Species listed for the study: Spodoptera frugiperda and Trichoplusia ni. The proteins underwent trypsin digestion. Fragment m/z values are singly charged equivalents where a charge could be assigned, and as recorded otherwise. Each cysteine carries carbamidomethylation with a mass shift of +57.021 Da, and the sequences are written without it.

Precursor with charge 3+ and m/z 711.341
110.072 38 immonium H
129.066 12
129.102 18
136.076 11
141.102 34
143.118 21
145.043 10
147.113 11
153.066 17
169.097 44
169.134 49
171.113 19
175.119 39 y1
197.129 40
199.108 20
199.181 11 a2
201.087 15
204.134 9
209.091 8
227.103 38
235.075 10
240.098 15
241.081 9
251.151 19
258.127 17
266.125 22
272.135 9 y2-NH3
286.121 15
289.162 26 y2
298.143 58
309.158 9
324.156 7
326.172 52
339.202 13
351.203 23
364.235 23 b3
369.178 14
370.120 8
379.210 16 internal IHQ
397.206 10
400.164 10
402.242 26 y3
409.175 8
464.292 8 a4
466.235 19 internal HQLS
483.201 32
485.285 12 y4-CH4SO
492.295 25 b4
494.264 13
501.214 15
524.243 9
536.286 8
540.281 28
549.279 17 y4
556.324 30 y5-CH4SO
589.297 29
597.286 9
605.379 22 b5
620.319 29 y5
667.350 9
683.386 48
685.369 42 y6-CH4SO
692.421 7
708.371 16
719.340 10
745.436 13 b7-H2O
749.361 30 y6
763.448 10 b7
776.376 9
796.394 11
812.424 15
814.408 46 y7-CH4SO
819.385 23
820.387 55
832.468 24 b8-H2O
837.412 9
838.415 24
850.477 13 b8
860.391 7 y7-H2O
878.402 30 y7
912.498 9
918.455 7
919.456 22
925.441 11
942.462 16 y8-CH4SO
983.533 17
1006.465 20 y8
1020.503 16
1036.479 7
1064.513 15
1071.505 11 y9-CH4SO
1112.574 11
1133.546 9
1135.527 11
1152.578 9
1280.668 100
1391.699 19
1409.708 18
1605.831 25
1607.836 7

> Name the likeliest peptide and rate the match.
LIHQLSASM(+15.99)EQEEAM(+15.99)INR
Confidence in the match: very high